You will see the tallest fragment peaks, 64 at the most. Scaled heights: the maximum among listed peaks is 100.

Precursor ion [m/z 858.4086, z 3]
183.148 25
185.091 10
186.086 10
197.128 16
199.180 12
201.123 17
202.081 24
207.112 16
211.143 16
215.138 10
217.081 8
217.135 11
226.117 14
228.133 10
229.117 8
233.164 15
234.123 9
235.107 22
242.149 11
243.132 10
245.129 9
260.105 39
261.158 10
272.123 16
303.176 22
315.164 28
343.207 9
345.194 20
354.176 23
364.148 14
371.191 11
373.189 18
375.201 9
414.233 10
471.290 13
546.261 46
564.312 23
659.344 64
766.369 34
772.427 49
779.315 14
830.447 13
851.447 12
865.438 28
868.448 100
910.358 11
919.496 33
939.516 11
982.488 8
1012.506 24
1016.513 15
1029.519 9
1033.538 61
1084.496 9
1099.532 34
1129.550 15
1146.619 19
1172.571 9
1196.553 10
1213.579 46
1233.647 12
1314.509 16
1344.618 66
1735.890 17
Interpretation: YAETEGQMSTTDLLNFLLNEQR - secure, 99%
Mods: none | Elemental formula: C110H173N29O40S | Bond coverage: 12 of 21 | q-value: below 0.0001
Explained peaks:
183.148 25 ?
185.091 10 ?
186.086 10 ?
197.128 16 ?
199.180 12 ?
201.123 17 ?
202.081 24 ?
207.112 16 a2
211.143 16 ?
215.138 10 ?
217.081 8 ?
217.135 11 ?
226.117 14 ?
228.133 10 ?
229.117 8 ?
233.164 15 ?
234.123 9 ?
235.107 22 b2
242.149 11 ?
243.132 10 ?
245.129 9 ?
260.105 39 ?
261.158 10 ?
272.123 16 ?
303.176 22 y2
315.164 28 ?
343.207 9 ?
345.194 20 ?
354.176 23 ?
364.148 14 b3
371.191 11 ?
373.189 18 ?
375.201 9 int(LNF)
414.233 10 ?
471.290 13 ?
546.261 46 y4
564.312 23 ?
659.344 64 y5
766.369 34 ?
772.427 49 y6
779.315 14 b7
830.447 13 ?
851.447 12 ?
865.438 28 ?
868.448 100 ?
910.358 11 b8
919.496 33 y7
939.516 11 ?
982.488 8 ?
1012.506 24 ?
1016.513 15 y8-NH3
1029.519 9 ?
1033.538 61 y8
1084.496 9 ?
1099.532 34 ?
1129.550 15 ?
1146.619 19 y9
1172.571 9 ?
1196.553 10 ?
1213.579 46 ?
1233.647 12 ?
1314.509 16 b12
1344.618 66 ?
1735.890 17 ?
Probably co-isolated: SNLVISDPIPGAQPLPVPPELAVFMGSGLGHPAR [z=4] - 202.081 -> b2, 315.164 -> b3, 343.207 -> y3, 414.233 -> b4, 851.447 -> y9, 939.516 -> b9, 982.488 -> y10, 1129.550 -> y11, 1735.890 -> y17

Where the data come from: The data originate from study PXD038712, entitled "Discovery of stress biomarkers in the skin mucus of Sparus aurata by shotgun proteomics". The sample originates from Sparus aurata. Experimental condition: material: skin mucus; treatment: repeated net-handling. Protease: trypsin. Instrument: Q Exactive.